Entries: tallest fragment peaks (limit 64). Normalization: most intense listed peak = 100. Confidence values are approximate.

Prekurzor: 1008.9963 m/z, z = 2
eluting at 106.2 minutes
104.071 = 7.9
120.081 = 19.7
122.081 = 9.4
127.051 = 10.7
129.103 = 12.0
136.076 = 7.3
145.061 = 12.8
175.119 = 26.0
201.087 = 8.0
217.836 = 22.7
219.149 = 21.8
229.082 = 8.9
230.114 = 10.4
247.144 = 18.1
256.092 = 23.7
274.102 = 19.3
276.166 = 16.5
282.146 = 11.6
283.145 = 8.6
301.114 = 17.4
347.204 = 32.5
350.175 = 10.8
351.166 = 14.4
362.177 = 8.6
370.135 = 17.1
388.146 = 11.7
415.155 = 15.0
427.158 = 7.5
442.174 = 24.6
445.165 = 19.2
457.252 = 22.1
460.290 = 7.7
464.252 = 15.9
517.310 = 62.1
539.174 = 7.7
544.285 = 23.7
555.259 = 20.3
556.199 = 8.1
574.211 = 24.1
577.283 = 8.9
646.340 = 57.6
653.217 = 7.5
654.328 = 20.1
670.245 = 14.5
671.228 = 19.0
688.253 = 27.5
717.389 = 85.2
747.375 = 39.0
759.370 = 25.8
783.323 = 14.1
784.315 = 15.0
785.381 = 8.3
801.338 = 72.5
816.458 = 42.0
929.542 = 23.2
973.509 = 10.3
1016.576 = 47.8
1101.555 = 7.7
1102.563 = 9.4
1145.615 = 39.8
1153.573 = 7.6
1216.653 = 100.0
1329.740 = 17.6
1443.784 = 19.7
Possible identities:
#1 D(cam)TNGENIAESLVAEGLATR | 60%
#2 (cam)-DTNGENIAESLVAEGLATR | 10%
Fragment matches (first sequence): 145.06: a1, 175.12: y1, 201.09: AE internal, 256.09: b2-H2O, 274.10: b2, 276.17: y2, 301.11: NGE internal, 347.20: y3, 370.14: b3-H2O, 388.15: b3, 415.16: NGEN internal, 427.16: b4-H2O, 445.17: b4, 460.29: y4, 517.31: y5, 556.20: b5-H2O, 574.21: b5, 670.25: b6-H2O, 671.23: b6-NH3, 688.25: b6, 717.39: y7, 783.32: b7-H2O, 784.32: b7-NH3, 801.34: b7, 816.46: y8, 929.54: y9, 1016.58: y10, 1145.62: y11, 1216.65: y12, 1329.74: y13, 1443.78: y14

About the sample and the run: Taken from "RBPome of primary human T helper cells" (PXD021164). This one is from Homo sapiens. Experimental condition: material: CD4+ T helper cells (TH0 culture); treatment: UV crosslinking; extract: oligo-dT RNA interactome capture eluate, RNase treated. Enzymatic digestion was performed using trypsin. Precursors were fragmented using HCD; instrument: Q Exactive HF.